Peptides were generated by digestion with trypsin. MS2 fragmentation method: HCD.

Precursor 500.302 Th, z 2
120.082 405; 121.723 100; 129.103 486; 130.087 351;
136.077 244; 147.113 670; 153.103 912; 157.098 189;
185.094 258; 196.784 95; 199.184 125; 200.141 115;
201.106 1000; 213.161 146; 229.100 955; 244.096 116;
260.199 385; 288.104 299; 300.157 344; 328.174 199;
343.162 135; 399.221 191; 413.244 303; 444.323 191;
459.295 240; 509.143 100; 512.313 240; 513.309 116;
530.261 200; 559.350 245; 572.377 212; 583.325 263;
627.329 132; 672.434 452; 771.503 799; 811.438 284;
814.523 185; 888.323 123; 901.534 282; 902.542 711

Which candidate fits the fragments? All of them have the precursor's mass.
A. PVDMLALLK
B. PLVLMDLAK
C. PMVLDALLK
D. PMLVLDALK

C.

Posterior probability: 0.99
Matched peaks: y1 (147.113); y2 (260.199); y4 (444.323); y5 (559.350); y6 (672.434); y7 (771.503); y8 (902.542); b2 (229.100); b3 (328.174); b6 (627.329); y1-18 (129.103); y1-17 (130.087); a2 (201.106); int(VL) (213.161); int(LDA) (300.157); int(LDAL) (413.244)